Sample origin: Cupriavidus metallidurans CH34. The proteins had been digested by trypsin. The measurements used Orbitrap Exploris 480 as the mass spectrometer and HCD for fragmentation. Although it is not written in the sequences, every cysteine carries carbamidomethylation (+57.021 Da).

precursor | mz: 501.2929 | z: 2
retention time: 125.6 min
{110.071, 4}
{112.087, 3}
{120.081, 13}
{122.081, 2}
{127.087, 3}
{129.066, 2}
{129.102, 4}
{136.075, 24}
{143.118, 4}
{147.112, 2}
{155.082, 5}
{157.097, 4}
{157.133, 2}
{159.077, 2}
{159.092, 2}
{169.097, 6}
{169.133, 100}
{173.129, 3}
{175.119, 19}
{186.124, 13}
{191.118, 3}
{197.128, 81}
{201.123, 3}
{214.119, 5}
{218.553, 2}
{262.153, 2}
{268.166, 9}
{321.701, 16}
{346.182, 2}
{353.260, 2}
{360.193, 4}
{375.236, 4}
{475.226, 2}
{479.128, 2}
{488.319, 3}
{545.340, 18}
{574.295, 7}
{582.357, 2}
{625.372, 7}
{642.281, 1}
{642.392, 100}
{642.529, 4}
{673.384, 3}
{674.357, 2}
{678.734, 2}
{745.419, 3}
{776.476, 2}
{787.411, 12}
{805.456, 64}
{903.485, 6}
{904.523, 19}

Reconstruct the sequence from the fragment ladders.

Precursor m/z 501.2929, charge 2+, neutral mass 1000.571 Da.

y-ion ladder, read starting at the C-terminus, from H2O plus a proton (19.018):
y1 175.119: +156.101 = R
y2 262.153: +87.034 = S
y3 375.236: +113.083 = L/I
y4 488.319: +113.083 = L/I
y5 545.340: +57.021 = G
y6 642.392: +97.052 = P
y7 805.456: +163.064 = Y
y8 904.523: +99.067 = V
End of the y ladder to MH+: 97.06 = P

b ladder (N-terminus first), start = proton (1.007):
b2 197.128: +196.121 = a gap, perhaps P + V
b3 360.193: +163.065 = Y

The spectrum matches PVYPGLLSR, whose calculated mass is 1000.571 Da. These steps cannot tell L from I.

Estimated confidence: 0.99
Explained peaks: 175.119 y1, 262.153 y2, 375.236 y3, 488.319 y4, 545.340 y5, 642.392 y6, 321.701 y6++, 805.456 y7, 904.523 y8, 197.128 b2, 360.193 b3, 625.372 y6-NH3, 169.133 a2, 127.087 int(PG-CO), 155.082 int(PG), 173.129 int(LS-CO), 201.123 int(LS), 268.166 int(PGL), 112.087 R-NH3 immonium, 136.075 Y immonium